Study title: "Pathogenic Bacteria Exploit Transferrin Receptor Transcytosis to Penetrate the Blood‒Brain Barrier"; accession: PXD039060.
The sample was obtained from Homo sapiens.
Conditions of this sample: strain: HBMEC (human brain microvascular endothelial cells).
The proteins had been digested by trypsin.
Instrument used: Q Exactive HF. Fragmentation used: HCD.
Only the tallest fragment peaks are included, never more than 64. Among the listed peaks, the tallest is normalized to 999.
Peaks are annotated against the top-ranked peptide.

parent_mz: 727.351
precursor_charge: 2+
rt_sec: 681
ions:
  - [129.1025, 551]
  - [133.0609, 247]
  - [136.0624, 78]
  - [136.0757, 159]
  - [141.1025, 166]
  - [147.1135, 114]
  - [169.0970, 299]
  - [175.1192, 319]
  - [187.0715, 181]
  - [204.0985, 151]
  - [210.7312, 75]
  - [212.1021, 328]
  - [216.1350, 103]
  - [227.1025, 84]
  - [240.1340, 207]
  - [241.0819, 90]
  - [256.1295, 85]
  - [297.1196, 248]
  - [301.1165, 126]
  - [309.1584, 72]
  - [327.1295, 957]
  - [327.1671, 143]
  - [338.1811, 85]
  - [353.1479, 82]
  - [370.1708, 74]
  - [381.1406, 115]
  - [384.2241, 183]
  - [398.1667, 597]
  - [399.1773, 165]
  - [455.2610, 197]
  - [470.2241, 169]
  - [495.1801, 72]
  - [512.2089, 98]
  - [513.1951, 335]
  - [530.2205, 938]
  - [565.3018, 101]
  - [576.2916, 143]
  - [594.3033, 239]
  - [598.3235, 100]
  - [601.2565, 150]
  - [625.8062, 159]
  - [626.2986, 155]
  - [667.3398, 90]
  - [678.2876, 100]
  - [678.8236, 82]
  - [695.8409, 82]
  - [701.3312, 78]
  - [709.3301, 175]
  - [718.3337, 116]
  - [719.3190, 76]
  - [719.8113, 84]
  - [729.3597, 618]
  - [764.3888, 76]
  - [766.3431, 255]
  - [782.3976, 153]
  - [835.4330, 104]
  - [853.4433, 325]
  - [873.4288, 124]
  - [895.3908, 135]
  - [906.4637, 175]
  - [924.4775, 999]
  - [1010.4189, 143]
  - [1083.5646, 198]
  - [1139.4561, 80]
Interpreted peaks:
133.0609 y1
204.0985 y2
530.2205 y5
601.2565 y6
169.0970 b2
240.1340 b3
327.1671 b4
455.2610 b5
782.3976 b8
853.4433 b9
924.4775 b10
625.8062 b13(2+)
187.0715 y2-17
301.1165 y3-18
512.2089 y5-18
513.1951 y5-17
309.1584 b4-18
764.3888 b8-18
835.4330 b9-18
906.4637 b10-18
141.1025 a2
212.1021 int. PN
216.1350 int. SK
227.1025 int. PE
256.1295 int. PAS
327.1295 int. PND
384.2241 int. PASK
398.1667 int. APND
470.2241 int. PETAA
Putative IDs:
- APASKPETAAPNDAN	0.99
Elemental formula: C60H96N18O24
Theoretical neutral mass: 1452.6845 Da
Intensity explained: 59%
From protein: BAR/IMD domain-containing adapter protein 2-like 1 (BAIAP2L1, Q9UHR4)
Location: 464-478
Organism: Homo sapiens
Measured neutral mass: 1452.687 Da
Specificity: one end was not made by the enzyme
Residues the ladder does not order: A1-P2, P6-T8, P11-D13